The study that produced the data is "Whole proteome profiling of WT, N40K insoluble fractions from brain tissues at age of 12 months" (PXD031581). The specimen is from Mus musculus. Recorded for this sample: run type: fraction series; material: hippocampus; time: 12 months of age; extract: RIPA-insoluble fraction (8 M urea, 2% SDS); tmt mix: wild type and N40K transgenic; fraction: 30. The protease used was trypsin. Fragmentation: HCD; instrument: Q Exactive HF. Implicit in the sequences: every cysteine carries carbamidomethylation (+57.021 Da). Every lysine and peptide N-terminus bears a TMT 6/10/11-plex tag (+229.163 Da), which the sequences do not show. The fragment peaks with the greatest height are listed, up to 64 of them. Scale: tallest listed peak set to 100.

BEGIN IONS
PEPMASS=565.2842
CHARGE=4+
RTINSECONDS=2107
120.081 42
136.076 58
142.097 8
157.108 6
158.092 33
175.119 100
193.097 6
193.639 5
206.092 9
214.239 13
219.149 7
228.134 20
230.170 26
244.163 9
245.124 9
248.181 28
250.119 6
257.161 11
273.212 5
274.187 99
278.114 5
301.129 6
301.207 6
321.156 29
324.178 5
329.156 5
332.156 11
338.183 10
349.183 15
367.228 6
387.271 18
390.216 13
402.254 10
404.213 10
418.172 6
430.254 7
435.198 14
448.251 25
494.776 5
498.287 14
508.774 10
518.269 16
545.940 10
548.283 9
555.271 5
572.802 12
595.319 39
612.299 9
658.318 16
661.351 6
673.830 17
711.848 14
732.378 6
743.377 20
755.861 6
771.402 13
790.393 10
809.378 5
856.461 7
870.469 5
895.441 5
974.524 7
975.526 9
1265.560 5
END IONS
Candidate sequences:
* REYEIDGRDYHFVSSR (almost certain)
Mods: only the fixed ones
Formula: C96[13C]4H149N28[15N]O31
Calculated monoisotopic mass: 2257.1079 Da
Precursor mass error: -0.1 ppm
Share of listed intensity explained: 50%
Bond coverage: 9 of 15
Protein: Disks large homolog 4 (Dlg4, Q62108)
Position in protein: 571-586
Protein's organism: Mus musculus
Precursor neutral mass: 2257.108 Da
Order not fixed by the main ion series: E2-E4, I5-D6, G7-D9
Explained peaks:
imm F: 120.081
imm Y: 136.076
y1-H2O+: 157.108
y1-NH3+: 158.092
y1+: 175.119
b1++: 193.639
whole tag: 230.170
y2-NH3+: 245.124
int. YH: 301.129
int. DGR: 329.156
y3-NH3+: 332.156
y3+: 349.183
b4++: 404.213
int. RDY: 435.198
y4+: 448.251
b2-NH3+: 498.287
b6++: 518.269
b11+++: 555.271
y5+: 595.319
y10++: 612.299
b3-NH3+: 661.351
b9-NH3++: 673.830
y6+: 732.378
b4-NH3+: 790.393
y7+: 895.441